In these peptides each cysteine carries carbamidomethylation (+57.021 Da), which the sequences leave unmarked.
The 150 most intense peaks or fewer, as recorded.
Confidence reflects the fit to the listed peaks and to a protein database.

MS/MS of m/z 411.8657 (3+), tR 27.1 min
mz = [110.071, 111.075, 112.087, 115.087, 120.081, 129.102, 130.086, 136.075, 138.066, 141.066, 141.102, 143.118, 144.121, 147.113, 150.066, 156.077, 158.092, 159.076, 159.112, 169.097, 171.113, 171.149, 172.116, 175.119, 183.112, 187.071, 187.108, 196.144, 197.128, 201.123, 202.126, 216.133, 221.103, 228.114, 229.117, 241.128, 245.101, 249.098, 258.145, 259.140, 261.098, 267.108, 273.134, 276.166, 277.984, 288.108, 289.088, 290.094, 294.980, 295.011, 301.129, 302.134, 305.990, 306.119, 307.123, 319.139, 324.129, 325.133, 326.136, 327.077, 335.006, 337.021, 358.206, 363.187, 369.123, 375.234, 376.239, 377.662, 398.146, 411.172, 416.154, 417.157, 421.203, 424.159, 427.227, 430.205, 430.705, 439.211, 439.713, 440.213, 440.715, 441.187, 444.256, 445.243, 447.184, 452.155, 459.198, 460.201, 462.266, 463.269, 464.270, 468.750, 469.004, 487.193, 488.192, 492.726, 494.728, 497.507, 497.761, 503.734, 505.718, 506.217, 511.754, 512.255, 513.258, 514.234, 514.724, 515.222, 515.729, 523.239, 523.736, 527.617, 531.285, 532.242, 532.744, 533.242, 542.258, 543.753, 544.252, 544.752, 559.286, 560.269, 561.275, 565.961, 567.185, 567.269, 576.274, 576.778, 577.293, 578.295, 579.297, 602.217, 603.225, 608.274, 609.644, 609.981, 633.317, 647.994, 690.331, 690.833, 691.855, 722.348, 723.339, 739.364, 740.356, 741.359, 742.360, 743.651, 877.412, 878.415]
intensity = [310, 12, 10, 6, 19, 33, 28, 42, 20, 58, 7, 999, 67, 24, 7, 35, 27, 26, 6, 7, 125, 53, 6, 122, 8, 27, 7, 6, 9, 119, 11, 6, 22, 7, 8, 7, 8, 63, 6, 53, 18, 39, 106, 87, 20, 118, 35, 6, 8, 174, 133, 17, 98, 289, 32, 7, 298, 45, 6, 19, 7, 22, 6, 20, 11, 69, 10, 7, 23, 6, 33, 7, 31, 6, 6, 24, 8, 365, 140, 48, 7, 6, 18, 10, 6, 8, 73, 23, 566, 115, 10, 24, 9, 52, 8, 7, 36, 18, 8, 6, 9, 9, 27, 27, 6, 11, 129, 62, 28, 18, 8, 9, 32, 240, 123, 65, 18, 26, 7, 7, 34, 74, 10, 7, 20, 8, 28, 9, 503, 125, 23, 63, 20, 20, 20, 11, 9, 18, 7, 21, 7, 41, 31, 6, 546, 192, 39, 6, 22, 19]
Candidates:
* GLGEHYN[Deamidated]SVTR (prob. 99%)
Molecular formula: C52H80N16O19
Calculated mass: 1232.5786 Da
Precursor error: -2.7 ppm
Share of listed intensity explained: 78%
Bonds covered: 9 of 10
Observed mass: 1232.575 Da
Assigned peaks: {"110.07": "imm H", "111.08": "imm H 13C", "112.09": "imm R-NH3", "136.08": "imm Y", "143.12": "a2", "144.12": "a2 13C", "158.09": "y1-NH3", "159.08": "int GE-CO", "159.11": "int SV-CO", "169.10": "int SV-H2O", "171.11": "b2", "172.12": "b2 13C", "175.12": "y1", "183.11": "int VT-H2O", "187.07": "int GE", "187.11": "int SV", "201.12": "int VT", "202.13": "int VT 13C", "249.10": "int EH-H2O", "259.14": "y2-NH3", "267.11": "int EH", "273.13": "int HY-CO", "276.17": "y2", "301.13": "int HY", "302.13": "int N[Deamidated]SV", "306.12": "int GEH-H2O", "307.12": "int GEH-H2O 13C", "324.13": "int GEH", "325.13": "int GEH 13C", "326.14": "int GEH 13C2", "358.21": "y3-NH3", "375.23": "y3", "376.24": "y3 13C", "377.66": "b7-H2O^2", "416.15": "int HYN[Deamidated]", "417.16": "int HYN[Deamidated] 13C", "430.21": "y7-H2O^2", "430.71": "y7-H2O^2 13C", "439.21": "y7^2", "439.71": "y7^2 13C", "440.21": "y7^2 13C2", "440.72": "y7^2 13C3", "444.26": "y4-H2O", "445.24": "y4-NH3", "462.27": "y4", "463.27": "y4 13C", "464.27": "y4 13C2", "487.19": "int GEHY", "488.19": "int GEHY 13C", "494.73": "y8-H2O^2", "503.73": "y8^2", "523.24": "y9-H2O^2", "523.74": "y9-H2O^2 13C", "532.24": "y9^2", "532.74": "y9^2 13C", "533.24": "y9^2 13C2", "559.29": "y5-H2O", "560.27": "y5-NH3", "561.28": "y5-NH3 13C", "577.29": "y5", "578.30": "y5 13C", "579.30": "y5 13C2", "722.35": "y6-H2O", "740.36": "y6", "741.36": "y6 13C", "742.36": "y6 13C2", "877.41": "y7", "878.42": "y7 13C"}

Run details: In terms of species, the sample is from Homo sapiens. Precursor fragmentation: HCD.